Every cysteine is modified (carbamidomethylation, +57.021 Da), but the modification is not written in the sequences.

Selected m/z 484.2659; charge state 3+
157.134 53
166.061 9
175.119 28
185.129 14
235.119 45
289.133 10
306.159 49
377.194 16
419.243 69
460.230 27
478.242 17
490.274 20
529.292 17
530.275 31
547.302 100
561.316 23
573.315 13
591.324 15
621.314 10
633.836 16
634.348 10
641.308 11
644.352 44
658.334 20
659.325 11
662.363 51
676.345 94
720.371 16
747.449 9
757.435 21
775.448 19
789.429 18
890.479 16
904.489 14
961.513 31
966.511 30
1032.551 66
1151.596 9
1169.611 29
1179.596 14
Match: ALPHAATLEQLMR, 99%
Modifications: none; Formula: C63H107N19O18S; Calculated monoisotopic mass: 1449.7762 Da; Matched intensity: 89%; Bonds covered: 11 of 12; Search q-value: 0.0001; Neutral mass: 1449.776 Da
Peaks accounted for: {"y1": 175.12, "y2": 306.16, "y4": 547.30, "y5": 676.35, "y6": 789.43, "y7": 890.48, "y8": 961.51, "y10": 1169.61, "y11++": 633.84, "b2": 185.13, "b4": 419.24, "b5": 490.27, "b6": 561.32, "b7": 662.36, "b8": 775.45, "b9": 904.49, "b10": 1032.55, "b11++": 573.32, "y2-NH3": 289.13, "y4-H2O": 529.29, "y4-NH3": 530.28, "y5-H2O": 658.33, "y5-NH3": 659.33, "y10-H2O": 1151.60, "b7-H2O": 644.35, "b8-H2O": 757.44, "a2": 157.13, "a8": 747.45, "int(PH)": 235.12, "int(PHAA)": 377.19, "int(PHAAT)": 478.24, "int(PHAATL)": 591.32}

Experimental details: The study covers Spodoptera frugiperda and Trichoplusia ni. The protein sample was treated with trypsin for digestion. Charge deconvolution was applied to those fragments whose charge was readable.